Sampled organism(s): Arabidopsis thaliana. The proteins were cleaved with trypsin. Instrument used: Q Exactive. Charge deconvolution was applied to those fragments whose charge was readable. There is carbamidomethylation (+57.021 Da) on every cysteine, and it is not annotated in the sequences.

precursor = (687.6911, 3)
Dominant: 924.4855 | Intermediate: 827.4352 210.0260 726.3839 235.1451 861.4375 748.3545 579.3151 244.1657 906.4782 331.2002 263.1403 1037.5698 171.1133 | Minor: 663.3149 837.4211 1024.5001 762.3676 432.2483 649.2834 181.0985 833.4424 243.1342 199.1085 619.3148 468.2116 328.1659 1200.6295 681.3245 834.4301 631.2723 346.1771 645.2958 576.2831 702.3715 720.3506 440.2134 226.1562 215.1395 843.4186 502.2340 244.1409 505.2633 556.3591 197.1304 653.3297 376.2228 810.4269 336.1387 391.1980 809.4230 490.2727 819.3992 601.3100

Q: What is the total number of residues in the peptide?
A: 18 amino acid residues.

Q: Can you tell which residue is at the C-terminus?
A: Lysine, written K.

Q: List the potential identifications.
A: YVIEQ(deam)GGLYLPTFFTSPK
Assignment confidence: 95%

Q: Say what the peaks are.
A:
* 171.1133 = int(GL)
* 181.0985 = int(PT-18)
* 199.1085 = int(PT)
* 215.1395 = int(IE-28)
* 226.1562 = y2-18
* 235.1451 = a2
* 243.1342 = int(IE)
* 244.1657 = y2
* 263.1403 = b2
* 328.1659 = int(PTF-18)
* 331.2002 = y3
* 346.1771 = int(PTF)
* 376.2228 = b3
* 391.1980 = int(GGLY)
* 432.2483 = y4
* 505.2633 = b4
* 579.3151 = y5
* 681.3245 = int(PTFFTS)
* 726.3839 = y6
* 748.3545 = b7
* 809.4230 = y7-18
* 827.4352 = y7
* 833.4424 = a8
* 834.4301 = y15-18^2+
* 843.4186 = y15^2+
* 861.4375 = b8
* 906.4782 = y8-18
* 924.4855 = y8
* 1024.5001 = b9
* 1037.5698 = y9
* 1200.6295 = y10

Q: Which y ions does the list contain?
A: y2, y3, y4, y5, y6, y7, y8, y9, y10 and y15.

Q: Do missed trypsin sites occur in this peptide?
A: No site was missed.

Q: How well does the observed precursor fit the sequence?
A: With a calculated m/z of 687.6908, the error comes to +0.4 ppm.